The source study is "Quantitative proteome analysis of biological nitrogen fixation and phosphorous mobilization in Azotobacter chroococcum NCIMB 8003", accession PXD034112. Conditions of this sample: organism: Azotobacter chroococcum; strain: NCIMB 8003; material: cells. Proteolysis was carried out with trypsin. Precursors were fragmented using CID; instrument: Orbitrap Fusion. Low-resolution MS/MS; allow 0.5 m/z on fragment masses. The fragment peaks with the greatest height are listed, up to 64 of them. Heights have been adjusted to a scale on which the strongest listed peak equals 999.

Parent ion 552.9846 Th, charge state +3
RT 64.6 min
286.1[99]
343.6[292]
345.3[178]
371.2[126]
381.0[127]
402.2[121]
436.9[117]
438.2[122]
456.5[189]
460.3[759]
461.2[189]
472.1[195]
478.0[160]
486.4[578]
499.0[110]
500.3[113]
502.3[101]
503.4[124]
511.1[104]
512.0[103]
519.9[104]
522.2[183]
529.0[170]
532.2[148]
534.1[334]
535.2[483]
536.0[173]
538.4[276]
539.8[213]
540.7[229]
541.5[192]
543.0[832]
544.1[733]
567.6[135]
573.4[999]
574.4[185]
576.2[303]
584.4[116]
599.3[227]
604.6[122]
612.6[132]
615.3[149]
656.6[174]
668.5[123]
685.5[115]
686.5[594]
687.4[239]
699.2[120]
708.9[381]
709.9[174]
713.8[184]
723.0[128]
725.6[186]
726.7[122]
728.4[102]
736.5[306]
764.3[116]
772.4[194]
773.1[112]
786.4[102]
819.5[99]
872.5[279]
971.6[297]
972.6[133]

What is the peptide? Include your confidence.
{"LDKGETDLVLIDLGR": "almost certain"}

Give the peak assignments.
- 345.3: y3
- 436.9: b8^2+
- 460.3: y4
- 461.2: y4 M+1
- 486.4: b9^2+
- 543.0: b10^2+
- 573.4: y5
- 574.4: y5 M+1
- 599.3: b11^2+
- 686.5: y6
- 687.4: y6 M+1
- 772.4: y14^2+
- 872.5: b8
- 971.6: b9
- 972.6: b9 M+1

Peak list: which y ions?
y3, y4, y5, y6 and y14.

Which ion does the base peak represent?
The peak at m/z 573.4 is assigned to y5, which represents the last 5 residues (IDLGR), charge 1+.